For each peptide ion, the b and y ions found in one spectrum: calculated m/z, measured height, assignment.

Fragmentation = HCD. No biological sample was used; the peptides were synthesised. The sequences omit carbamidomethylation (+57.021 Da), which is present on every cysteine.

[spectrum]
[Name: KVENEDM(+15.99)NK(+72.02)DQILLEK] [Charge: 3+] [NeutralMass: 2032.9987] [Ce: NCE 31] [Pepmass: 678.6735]
质荷比  相对强度  归属
147.11  55  y_1
228.17  30  b_2
276.16  59  y_2
357.21  21  b_3
358.17  14  b_6++
372.24  2  y_6++
389.24  58  y_3
431.68  2  b_7++
471.26  15  b_4
502.32  56  y_4
529.81  4  y_8++
586.83  2  y_9++
588.76  29  b_9++
600.30  8  b_5
615.41  28  y_5
646.28  23  b_10++
710.31  4  b_11++
715.33  33  b_6
717.86  1  y_11++
743.47  28  y_6
766.85  5  b_12++
823.39  2  b_13++
839.40  1  y_13++
858.49  100  y_7
862.36  15  b_7
976.40  32  b_8
1058.61  13  y_8
1172.65  8  y_9
1176.52  3  b_9
1291.55  11  b_10
1419.61  3  b_11
1434.71  4  y_11

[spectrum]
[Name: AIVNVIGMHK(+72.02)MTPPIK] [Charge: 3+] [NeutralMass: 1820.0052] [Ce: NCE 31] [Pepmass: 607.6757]
质荷比  相对强度  归属
147.11  74  y_1
185.13  100  b_2
260.20  6  y_2
284.20  6  b_3
357.25  16  y_3
398.24  2  b_4
443.76  2  y_7++
454.30  56  y_4
497.31  5  b_5
512.29  17  y_8++
555.35  12  y_5
606.32  39  y_10++
662.86  51  y_11++
686.39  5  y_6
712.39  13  y_12++
769.42  77  y_13++
781.42  2  b_14++
818.95  28  y_14++
875.49  5  y_15++
886.51  26  y_7
1023.57  13  y_8
1135.63  2  b_10
1211.63  27  y_10
1324.71  9  y_11

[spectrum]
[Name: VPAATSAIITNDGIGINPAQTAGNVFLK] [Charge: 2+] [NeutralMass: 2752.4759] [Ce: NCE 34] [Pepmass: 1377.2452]
质荷比  相对强度  归属
147.11  10  y_1
197.13  24  b_2
260.20  12  y_2
268.17  18  b_3
339.20  21  b_4
407.27  37  y_3
440.25  21  b_5
506.33  10  y_4
527.28  10  b_6
598.32  73  b_7
620.38  14  y_5
677.40  40  y_6
711.40  56  b_8
748.44  33  y_7
824.49  14  b_9
849.48  38  y_8
977.54  14  y_9
1048.58  8  y_10
1145.63  100  y_11
1154.61  5  b_12
1243.67  4  y_25++
1259.67  44  y_12
1429.78  40  y_14
1599.89  21  y_16
1828.96  5  y_18
1930.00  11  y_19

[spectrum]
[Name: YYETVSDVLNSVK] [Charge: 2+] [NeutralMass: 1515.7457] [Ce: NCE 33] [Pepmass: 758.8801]
质荷比  相对强度  归属
147.11  18  y_1
246.18  7  y_2
327.13  52  b_2
333.21  16  y_3
431.24  2  y_8++
447.26  33  y_4
456.18  14  b_3
557.22  7  b_4
560.34  29  y_5
659.41  26  y_6
774.44  18  y_7
861.47  100  y_8
960.54  37  y_9
1061.58  59  y_10
1190.63  65  y_11
1353.69  9  y_12

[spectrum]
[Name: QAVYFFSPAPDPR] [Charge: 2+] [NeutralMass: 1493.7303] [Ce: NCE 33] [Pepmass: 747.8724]
质荷比  相对强度  归属
175.12  46  y_1
200.10  9  b_2
272.17  100  y_2
484.25  8  y_4
652.34  31  y_6
739.37  40  y_7
886.44  27  y_8
1033.51  13  y_9

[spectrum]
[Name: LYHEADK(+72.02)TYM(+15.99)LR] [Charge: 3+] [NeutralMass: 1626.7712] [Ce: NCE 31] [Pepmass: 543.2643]
质荷比  相对强度  归属
175.12  39  y_1
218.12  2  y_3++
277.15  5  b_2
288.20  34  y_2
299.65  14  y_4++
350.18  15  y_5++
365.16  10  b_6++
414.21  33  b_3
435.24  49  y_3
515.75  2  b_8++
597.28  1  b_9++
598.30  100  y_4
614.29  22  b_5
676.32  9  y_10++
699.35  73  y_5
729.32  32  b_6
757.85  4  y_11++
899.47  4  y_6
929.44  14  b_7
1030.48  1  b_8
1085.53  1  y_8
1214.57  3  y_9

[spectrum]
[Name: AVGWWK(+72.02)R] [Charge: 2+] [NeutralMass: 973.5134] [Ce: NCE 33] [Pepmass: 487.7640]
质荷比  相对强度  归属
171.11  14  b_2
175.12  12  y_1
228.13  3  b_3
374.20  1  y_4++
375.24  8  y_2
402.71  1  y_5++
414.21  1  b_4
452.25  1  y_6++
561.31  42  y_3
747.39  11  y_4
804.42  100  y_5
903.48  2  y_6

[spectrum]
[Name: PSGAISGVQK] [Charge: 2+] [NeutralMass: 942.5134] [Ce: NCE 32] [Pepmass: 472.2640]
质荷比  相对强度  归属
147.11  44  y_1
185.09  46  b_2
242.11  13  b_3
275.17  19  y_2
313.15  25  b_4
316.19  1  y_6++
374.24  3  y_3
426.23  8  b_5
431.26  20  y_4
513.27  3  b_6
518.29  37  y_5
570.29  10  b_7
631.38  19  y_6
669.36  7  b_8
702.41  7  y_7
759.44  59  y_8
797.42  4  b_9
846.47  100  y_9